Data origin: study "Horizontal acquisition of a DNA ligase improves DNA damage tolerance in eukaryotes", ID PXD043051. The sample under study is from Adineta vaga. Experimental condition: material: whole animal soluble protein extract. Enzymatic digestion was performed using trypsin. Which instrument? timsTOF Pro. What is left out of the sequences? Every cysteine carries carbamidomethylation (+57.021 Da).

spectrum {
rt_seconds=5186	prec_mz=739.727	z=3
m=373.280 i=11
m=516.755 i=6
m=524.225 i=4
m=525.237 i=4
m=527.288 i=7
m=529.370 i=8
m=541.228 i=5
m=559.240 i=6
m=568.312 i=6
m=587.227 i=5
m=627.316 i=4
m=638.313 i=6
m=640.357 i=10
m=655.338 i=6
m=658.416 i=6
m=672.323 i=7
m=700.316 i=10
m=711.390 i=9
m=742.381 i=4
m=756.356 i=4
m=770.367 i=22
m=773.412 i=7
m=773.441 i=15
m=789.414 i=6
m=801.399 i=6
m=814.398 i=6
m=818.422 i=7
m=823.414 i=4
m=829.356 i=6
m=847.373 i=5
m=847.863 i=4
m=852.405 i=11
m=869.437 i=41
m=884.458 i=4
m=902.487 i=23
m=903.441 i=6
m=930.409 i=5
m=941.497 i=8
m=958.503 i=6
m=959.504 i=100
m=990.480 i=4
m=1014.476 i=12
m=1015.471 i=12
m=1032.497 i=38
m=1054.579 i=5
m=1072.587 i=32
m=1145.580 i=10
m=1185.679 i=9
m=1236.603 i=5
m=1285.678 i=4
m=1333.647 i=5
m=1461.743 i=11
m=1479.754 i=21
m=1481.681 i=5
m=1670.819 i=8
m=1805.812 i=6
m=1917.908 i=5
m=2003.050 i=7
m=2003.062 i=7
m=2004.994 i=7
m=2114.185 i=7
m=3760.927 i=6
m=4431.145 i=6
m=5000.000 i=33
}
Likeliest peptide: LENGIQDVYILGEDEGVILK (50%) / LENGIQDVYILGEDEGVIIK (50%)
I/L variants: identical fragment masses.
Precursor neutral mass: 2216.159 Da
Marked peaks (first sequence):
y3: 373.280
b5: 527.288
y5: 529.370
b6-NH3: 638.313
b6: 655.338
y6: 658.416
b7: 770.367
y14-NH3^2+: 773.412
y7: 773.441
b8-NH3: 852.405
b8: 869.437
y8: 902.487
y9-H2O: 941.497
y9: 959.504
b9-NH3: 1015.471
b9: 1032.497
y10-H2O: 1054.579
y10: 1072.587
b10: 1145.580
y11: 1185.679